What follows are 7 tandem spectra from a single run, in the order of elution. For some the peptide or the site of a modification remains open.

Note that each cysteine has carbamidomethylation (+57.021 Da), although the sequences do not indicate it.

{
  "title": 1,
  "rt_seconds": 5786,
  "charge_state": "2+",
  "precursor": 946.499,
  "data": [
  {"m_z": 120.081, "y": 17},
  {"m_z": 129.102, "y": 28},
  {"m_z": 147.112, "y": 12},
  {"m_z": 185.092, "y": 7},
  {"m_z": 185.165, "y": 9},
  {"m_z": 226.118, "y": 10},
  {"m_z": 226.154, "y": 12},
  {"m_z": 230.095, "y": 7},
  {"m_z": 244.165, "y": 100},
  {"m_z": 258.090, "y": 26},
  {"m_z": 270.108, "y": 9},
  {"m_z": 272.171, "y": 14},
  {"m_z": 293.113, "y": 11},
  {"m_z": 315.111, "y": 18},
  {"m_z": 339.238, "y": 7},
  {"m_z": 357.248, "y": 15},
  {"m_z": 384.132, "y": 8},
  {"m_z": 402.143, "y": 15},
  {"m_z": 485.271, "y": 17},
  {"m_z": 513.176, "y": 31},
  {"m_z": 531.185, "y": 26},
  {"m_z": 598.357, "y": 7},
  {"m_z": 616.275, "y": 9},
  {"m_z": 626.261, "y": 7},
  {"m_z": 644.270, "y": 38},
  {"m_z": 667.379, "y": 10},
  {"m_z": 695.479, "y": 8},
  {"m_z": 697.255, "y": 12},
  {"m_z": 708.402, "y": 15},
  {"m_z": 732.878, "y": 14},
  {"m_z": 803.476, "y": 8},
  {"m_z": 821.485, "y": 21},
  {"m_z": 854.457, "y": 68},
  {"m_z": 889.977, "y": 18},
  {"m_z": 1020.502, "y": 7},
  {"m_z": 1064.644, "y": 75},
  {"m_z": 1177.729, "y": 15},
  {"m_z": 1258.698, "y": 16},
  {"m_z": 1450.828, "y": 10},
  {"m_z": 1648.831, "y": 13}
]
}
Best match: (ac)-AAPCGSELPANSPLKIPK (prob. 99%)
Peak assignments:
y1	147.11
y2	244.17
y3	357.25
y6	695.48
y10	1064.64
y11	1177.73
y14	1450.83
y16^2	854.46
y17^2	889.98
b2	185.09
b16	1648.83
y1-H2O	129.10
y2-H2O	226.15
y3-H2O	339.24
b7-H2O	697.26
PC-CO internal	230.10
PC internal	258.09
PCG internal	315.11
PCGS internal	402.14
PCGSE internal	531.19
PCGSEL internal	644.27

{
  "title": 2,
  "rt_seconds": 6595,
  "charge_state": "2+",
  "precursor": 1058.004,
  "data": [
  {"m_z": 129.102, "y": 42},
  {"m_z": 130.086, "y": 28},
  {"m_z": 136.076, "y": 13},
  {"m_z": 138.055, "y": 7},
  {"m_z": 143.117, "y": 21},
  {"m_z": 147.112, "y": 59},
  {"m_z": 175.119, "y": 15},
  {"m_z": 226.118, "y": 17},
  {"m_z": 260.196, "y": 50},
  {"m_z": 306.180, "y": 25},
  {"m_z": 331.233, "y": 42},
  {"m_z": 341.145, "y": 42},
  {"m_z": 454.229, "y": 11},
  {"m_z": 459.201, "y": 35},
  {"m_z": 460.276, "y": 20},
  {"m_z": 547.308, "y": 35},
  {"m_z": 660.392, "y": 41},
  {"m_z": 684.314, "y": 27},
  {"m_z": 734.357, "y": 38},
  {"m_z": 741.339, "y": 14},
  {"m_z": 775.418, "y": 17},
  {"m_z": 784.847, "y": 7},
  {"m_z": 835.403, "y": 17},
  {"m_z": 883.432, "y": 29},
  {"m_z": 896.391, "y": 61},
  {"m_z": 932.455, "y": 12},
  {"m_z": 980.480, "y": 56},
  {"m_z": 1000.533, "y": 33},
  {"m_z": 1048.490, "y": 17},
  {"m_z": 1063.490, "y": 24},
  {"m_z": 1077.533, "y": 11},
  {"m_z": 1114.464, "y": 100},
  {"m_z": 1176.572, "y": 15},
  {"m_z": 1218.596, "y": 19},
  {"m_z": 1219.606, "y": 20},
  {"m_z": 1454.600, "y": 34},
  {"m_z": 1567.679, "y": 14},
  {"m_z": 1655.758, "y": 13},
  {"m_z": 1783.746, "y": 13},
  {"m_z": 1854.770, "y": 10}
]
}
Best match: (carb)-MERPQPDSMPQDLSEALK (prob. 90%)
Peak assignments:
y1	147.11
y2	260.20
y3	331.23
y4	460.28
y5	547.31
y6	660.39
y7	775.42
y9	1000.53
y11	1218.60
b13^2	784.85
y1-H2O	129.10
y1-NH3	130.09
QPD internal	341.15
PQDL internal	454.23
y11 13C	1219.61

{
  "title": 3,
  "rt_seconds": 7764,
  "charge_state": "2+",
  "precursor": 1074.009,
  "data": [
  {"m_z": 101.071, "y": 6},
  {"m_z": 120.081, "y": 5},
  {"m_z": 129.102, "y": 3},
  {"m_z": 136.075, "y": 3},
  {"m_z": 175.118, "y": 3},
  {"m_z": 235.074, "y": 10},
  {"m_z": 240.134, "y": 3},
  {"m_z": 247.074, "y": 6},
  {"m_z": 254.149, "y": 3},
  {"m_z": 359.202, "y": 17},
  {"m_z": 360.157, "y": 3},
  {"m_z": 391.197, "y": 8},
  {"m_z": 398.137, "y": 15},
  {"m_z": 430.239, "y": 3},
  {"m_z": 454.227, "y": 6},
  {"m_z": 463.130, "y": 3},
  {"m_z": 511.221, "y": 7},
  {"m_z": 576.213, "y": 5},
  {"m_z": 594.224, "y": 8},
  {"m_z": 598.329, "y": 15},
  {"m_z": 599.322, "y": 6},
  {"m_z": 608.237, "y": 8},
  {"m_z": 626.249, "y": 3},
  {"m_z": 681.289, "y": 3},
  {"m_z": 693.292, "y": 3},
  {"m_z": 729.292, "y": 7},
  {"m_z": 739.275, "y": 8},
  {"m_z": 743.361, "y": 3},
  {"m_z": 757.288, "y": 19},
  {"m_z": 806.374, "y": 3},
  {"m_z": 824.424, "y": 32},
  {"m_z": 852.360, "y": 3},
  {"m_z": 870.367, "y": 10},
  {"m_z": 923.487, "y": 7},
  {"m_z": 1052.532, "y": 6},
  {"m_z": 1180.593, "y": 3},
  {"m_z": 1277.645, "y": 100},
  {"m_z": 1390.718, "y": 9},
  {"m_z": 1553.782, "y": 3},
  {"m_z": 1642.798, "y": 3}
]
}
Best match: DMISM(ox)YLPGAEVPEPAAPSR (prob. 99%)
Peak assignments:
y1	175.12
y3	359.20
y4	430.24
y6	598.33
y8	824.42
y9	923.49
y10	1052.53
y12	1180.59
y13	1277.65
y14	1390.72
y15	1553.78
b2	247.07
b3	360.16
b5	594.22
b6	757.29
b7	870.37
b5-H2O	576.21
b6-CH4SO	693.29
b6-H2O	739.28
b7-CH4SO	806.37
b7-H2O	852.36
a6	729.29
SM(ox) internal	235.07
PAA internal	240.13
SM(ox)Y internal	398.14
PGAEV internal	454.23
ISM(ox)Y internal	511.22
imm. Y	136.08

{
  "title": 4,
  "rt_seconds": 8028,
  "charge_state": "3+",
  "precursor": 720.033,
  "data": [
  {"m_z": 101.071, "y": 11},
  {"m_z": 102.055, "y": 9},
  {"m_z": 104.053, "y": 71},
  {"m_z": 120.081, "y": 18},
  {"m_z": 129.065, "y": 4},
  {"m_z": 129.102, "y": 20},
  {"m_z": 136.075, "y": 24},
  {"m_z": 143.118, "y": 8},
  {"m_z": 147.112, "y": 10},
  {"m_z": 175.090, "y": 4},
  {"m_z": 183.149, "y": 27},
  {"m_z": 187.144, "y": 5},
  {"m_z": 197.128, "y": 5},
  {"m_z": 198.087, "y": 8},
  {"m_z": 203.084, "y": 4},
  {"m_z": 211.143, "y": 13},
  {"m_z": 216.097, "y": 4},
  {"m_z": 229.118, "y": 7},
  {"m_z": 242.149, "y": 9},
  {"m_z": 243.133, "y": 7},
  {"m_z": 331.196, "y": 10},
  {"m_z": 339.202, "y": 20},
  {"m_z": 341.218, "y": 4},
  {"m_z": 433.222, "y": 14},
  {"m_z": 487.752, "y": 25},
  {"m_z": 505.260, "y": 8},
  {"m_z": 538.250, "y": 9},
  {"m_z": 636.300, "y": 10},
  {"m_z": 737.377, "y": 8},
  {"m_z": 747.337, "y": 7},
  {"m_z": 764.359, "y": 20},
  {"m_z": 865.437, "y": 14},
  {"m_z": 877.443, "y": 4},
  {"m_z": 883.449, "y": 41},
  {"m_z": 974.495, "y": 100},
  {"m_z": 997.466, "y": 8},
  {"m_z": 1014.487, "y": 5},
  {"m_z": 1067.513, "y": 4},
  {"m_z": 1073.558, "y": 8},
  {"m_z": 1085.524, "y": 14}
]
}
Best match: QPTIDLSQMAVPIQMTQEK (prob. 99%)
Peak assignments:
y1	147.11
y4	505.26
y5	636.30
y6	764.36
y7	877.44
y8	974.50
y8^2	487.75
y9	1073.56
b8	883.45
b9	1014.49
b10	1085.52
y1-H2O	129.10
y6-NH3	747.34
b5-NH3	538.25
b7-H2O	737.38
b8-H2O	865.44
b9-NH3	997.47
b10-H2O	1067.51
a1	101.07
MA-CO internal	175.09
PI-CO internal	183.15
VP internal	197.13
SQ-H2O internal	198.09
MA internal	203.08
PI internal	211.14
SQ internal	216.10
ID internal	229.12
IQ internal	242.15
PIQ internal	339.20
imm. E	102.06
imm. M	104.05

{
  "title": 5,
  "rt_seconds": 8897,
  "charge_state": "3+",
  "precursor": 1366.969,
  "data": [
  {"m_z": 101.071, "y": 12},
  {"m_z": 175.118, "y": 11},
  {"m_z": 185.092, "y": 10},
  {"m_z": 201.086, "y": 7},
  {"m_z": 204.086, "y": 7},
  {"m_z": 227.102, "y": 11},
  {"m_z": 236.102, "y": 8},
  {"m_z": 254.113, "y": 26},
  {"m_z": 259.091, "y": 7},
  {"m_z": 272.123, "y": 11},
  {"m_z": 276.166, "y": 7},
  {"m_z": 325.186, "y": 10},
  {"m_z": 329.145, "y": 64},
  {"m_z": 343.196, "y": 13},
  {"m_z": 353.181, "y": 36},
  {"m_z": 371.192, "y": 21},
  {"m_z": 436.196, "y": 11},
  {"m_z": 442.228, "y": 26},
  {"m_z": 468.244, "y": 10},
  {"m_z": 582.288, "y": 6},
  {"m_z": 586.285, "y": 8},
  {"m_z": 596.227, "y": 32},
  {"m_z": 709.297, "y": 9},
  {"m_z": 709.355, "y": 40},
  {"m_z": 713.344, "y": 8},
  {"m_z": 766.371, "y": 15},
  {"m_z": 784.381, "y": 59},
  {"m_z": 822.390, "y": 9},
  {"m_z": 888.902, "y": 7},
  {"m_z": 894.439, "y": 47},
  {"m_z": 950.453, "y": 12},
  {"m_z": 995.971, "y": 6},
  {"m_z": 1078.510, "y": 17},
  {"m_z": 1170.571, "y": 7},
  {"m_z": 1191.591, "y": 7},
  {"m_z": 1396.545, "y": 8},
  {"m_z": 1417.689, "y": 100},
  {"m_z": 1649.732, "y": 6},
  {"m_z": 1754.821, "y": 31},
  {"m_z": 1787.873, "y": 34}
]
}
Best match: AEQLPSSAPQGSQQEQGEEESLPSSVPELQQLLCCTR isolated at M+1 (prob. 20%); or AEQLPSSAPQGSQQEQ(deam)GEEESLPSSVPELQQLLCCTR (prob. 20%); or AEQLPSSAPQGSQQ(deam)EQGEEESLPSSVPELQQLLCCTR (prob. 15%); or AEQLPSSAPQGSQ(deam)QEQGEEESLPSSVPELQQLLCCTR (prob. 15%)
Peak assignments for the leading candidate:
y1	175.12
y2	276.17
y3	436.20
y4	596.23
y6	822.39
y7	950.45
y8	1078.51
y9	1191.59
y11	1417.69
y11^2	709.36
y15	1787.87
y15^2	894.44
b2	201.09
b3	329.15
b4	442.23
b7	713.34
b8	784.38
b8-H2O	766.37
b16-NH3	1649.73
PS internal	185.09
PE internal	227.10
PSS-H2O internal	254.11
EE internal	259.09
PSS internal	272.12
EQL-H2O internal	353.18
EQL internal	371.19
EQLP internal	468.24
imm. Q	101.07

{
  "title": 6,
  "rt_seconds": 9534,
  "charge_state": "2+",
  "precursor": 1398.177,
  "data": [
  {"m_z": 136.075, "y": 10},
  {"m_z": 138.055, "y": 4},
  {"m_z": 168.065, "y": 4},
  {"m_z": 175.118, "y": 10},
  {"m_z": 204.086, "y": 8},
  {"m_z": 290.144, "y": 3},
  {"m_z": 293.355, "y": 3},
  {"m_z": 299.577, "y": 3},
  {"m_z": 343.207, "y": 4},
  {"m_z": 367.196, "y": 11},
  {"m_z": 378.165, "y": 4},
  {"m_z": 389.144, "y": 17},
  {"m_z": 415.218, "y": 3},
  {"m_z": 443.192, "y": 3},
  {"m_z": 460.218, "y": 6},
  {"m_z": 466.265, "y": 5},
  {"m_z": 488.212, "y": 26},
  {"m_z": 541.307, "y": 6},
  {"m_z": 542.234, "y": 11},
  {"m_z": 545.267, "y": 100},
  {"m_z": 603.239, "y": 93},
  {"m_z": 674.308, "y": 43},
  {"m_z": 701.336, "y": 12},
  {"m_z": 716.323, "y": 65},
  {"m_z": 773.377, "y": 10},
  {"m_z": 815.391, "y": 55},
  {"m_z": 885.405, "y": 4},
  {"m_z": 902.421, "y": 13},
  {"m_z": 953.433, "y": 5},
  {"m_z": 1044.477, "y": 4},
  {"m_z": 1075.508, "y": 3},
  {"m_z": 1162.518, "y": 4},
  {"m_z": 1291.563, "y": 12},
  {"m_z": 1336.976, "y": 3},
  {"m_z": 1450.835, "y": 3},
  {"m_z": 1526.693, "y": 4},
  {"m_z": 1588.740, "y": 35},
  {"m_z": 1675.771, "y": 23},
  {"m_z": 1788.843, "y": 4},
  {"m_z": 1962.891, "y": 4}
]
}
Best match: QNYVDLVSSLSPSLESSSQVEPGTDR isolated at M+1 (prob. 90%)
Peak assignments:
y1	175.12
y2	290.14
y5	545.27
y6	674.31
y7	773.38
y10	1075.51
y11	1162.52
y12	1291.56
y15	1588.74
y16	1675.77
y17	1788.84
b3-NH3	389.14
b4-NH3	488.21
b5-NH3	603.24
b6-NH3	716.32
b7-NH3	815.39
b8-NH3	902.42
YVD internal	378.17
DLVS internal	415.22
imm. Y	136.08

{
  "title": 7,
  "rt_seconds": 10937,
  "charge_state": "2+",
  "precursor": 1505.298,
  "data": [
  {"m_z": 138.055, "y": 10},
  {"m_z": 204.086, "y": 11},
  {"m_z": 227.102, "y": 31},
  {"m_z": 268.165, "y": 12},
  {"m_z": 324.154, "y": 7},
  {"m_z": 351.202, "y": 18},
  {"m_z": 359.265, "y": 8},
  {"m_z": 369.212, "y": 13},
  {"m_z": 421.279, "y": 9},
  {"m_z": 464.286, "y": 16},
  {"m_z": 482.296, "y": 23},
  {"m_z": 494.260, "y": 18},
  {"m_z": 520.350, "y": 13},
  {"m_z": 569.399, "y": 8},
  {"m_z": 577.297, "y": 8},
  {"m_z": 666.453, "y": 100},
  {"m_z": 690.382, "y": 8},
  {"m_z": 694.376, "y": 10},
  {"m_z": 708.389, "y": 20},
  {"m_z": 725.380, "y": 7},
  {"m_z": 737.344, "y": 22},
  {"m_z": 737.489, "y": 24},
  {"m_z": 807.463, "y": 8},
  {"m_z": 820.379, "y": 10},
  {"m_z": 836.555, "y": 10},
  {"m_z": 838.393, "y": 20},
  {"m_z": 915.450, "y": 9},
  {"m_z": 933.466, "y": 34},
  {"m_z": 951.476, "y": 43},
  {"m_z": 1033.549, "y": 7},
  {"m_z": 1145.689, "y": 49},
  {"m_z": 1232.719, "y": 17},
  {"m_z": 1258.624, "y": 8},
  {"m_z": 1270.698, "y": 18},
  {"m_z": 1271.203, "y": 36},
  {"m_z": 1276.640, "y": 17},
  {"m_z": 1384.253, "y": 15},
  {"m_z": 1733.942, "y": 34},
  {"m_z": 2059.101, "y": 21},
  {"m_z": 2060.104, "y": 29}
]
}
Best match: DGAPEPGLTLPDLPEQFSPPDVAPPLLVK (prob. 90%)
Peak assignments:
y3	359.27
y5	569.40
y6	666.45
y7	737.49
y8	836.56
y11	1145.69
y12	1232.72
y16	1733.94
y19	2059.10
y24^2	1270.70
b8	737.34
b9	838.39
b10	951.48
b13	1276.64
b9-H2O	820.38
b10-H2O	933.47
b13-H2O	1258.62
PE internal	227.10
PGL internal	268.17
PEP internal	324.15
PGLT internal	369.21
PPLL internal	421.28
PGLTL internal	482.30
PEPGL internal	494.26
PPLLV internal	520.35
PPDVAP internal	577.30
y24^2 13C	1271.20
y19 13C	2060.10

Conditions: Derived from Homo sapiens. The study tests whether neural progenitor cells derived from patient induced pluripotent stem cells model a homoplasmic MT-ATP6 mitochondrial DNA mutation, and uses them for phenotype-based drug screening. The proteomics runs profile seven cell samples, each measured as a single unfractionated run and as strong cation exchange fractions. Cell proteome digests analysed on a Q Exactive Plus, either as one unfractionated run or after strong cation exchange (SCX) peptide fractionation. Sample details: method: strong cation exchange fractionation; extract: strong cation exchange peptide fraction; fraction: SCX fraction 3. Peptides were generated by digestion with trypsin. MS/MS fragmentation: HCD.